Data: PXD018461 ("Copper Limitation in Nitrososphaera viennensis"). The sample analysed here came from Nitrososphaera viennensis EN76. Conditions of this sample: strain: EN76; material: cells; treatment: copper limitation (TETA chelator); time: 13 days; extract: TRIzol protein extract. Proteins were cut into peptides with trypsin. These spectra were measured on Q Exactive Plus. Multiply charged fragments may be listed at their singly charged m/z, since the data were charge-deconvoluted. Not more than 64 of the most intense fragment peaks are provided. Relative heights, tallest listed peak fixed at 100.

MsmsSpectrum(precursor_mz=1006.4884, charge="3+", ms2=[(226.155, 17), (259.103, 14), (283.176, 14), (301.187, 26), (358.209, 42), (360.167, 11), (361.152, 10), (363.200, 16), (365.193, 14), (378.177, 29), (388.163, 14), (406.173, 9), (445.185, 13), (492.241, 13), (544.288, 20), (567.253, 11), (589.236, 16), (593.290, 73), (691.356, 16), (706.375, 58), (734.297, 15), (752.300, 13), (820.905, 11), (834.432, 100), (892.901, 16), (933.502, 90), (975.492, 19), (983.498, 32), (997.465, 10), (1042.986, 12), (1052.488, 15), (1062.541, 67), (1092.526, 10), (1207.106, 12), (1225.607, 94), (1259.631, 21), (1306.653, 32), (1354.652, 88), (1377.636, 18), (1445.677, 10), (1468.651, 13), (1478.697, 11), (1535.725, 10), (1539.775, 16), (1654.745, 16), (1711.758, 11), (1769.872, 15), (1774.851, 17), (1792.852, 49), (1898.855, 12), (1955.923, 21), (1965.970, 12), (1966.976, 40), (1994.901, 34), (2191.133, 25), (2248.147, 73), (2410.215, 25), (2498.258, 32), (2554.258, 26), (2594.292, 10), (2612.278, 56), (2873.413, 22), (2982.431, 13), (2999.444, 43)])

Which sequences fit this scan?
GSGGFGGSYGPKPVETGKEYEVQITETSR, probability 0.99

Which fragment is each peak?
226.155: internal-PK, 259.103: b4, 283.176: internal-GPK, 363.200: y3, 378.177: a5, 388.163: b5-H2O, 406.173: b5, 445.185: b6-H2O, 492.241: y4, 589.236: b8-H2O, 593.290: y5, 706.375: y6, 752.300: b9-H2O, 820.905: y14²⁺, 834.432: y7, 933.502: y8, 983.498: y17²⁺, 1042.986: b21²⁺, 1052.488: b12, 1062.541: y9, 1092.526: b22²⁺, 1225.607: y10, 1306.653: y24²⁺, 1354.652: y11, 1377.636: b15, 1478.697: b16, 1535.725: b17, 1539.775: y13, 1769.872: y15, 1774.851: b19-H2O, 1792.852: b19, 1955.923: b20, 1965.970: y17, 2191.133: y19, 2248.147: y20, 2498.258: y22, 2594.292: y24-H2O, 2612.278: y24, 2873.413: y27